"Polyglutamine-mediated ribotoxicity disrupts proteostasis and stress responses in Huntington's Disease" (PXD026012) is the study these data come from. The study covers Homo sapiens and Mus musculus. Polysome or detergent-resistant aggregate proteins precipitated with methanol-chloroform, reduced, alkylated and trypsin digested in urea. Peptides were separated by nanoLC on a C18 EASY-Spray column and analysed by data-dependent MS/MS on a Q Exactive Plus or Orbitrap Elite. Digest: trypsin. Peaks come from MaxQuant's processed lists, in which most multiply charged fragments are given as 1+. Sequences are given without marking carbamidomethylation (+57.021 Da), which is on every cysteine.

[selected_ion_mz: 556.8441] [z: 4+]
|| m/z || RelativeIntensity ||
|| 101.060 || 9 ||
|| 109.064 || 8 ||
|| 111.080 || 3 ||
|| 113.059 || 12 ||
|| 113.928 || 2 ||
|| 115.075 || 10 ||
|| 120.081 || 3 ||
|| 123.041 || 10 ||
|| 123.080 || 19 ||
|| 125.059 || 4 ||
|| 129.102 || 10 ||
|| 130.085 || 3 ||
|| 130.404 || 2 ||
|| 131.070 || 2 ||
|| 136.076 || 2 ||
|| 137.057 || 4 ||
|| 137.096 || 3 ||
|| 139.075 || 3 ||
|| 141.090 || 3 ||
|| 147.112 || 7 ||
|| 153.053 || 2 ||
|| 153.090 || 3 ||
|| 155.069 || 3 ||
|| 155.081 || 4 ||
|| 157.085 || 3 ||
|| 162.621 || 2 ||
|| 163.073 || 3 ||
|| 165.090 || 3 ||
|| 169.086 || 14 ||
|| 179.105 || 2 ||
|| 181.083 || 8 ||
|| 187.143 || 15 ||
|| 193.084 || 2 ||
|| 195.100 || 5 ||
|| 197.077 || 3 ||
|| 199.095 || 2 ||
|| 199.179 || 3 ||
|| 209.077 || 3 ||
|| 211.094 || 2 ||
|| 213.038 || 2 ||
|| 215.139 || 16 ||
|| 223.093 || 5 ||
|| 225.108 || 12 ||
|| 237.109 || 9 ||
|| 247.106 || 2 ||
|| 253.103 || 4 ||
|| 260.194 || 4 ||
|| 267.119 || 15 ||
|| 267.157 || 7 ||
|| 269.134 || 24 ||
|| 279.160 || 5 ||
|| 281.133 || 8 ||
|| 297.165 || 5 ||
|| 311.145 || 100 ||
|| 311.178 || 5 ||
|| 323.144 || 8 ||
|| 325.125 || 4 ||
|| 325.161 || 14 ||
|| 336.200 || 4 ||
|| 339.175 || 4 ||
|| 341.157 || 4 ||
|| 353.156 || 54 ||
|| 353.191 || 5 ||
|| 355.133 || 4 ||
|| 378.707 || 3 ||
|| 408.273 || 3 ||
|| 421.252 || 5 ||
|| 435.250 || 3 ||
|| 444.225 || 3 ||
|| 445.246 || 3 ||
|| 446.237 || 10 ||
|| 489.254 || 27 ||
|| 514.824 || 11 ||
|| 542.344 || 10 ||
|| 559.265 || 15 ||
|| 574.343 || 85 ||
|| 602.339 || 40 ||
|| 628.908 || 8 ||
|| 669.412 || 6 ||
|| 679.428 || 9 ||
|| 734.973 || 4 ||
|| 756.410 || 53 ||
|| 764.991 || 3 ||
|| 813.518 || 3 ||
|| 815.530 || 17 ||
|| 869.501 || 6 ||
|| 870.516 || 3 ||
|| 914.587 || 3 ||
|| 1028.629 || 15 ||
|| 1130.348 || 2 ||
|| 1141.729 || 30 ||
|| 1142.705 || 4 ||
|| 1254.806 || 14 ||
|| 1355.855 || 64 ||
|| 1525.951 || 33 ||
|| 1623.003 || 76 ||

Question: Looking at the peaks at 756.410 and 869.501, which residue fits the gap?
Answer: The gap is 113.091, which matches leucine or isoleucine (L/I), residue mass 113.084.

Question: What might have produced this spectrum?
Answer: AFRNIPGITLLNVSKLNILK, 99%

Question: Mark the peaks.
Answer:
| m/z | ion |
|---|---|
| 120.081 | imm F |
| 129.102 | y1-H2O |
| 130.085 | y1-NH3 |
| 147.112 | y1 |
| 155.081 | internal PG |
| 179.105 | b3-H2O²⁺ |
| 187.143 | y3²⁺ |
| 215.139 | internal IT |
| 260.194 | y2 |
| 378.707 | b7²⁺ |
| 408.273 | y7²⁺ |
| 435.250 | b8²⁺ |
| 489.254 | b4 |
| 514.824 | y9²⁺ |
| 574.343 | a5 |
| 602.339 | b5 |
| 669.412 | y18³⁺ |
| 734.973 | y13²⁺ |
| 756.410 | b7 |
| 815.530 | y7 |
| 869.501 | b8 |
| 914.587 | y8 |
| 1028.629 | y9 |
| 1141.729 | y10 |
| 1254.806 | y11 |
| 1355.855 | y12 |
| 1525.951 | y14 |
| 1623.003 | y15 |

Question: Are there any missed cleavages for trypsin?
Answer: 2 left uncut: after R3 and K15.

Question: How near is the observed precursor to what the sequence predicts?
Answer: The theoretical value, m/z 556.8440, yields a relative error of +0.3 ppm.

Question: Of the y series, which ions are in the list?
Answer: y1, y2, y3, y7, y8, y9, y10, y11, y12, y13, y14, y15 and y18.

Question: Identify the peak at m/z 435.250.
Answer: m/z 435.250: b8²⁺, the first 8 residues (AFRNIPGI), charge 2+.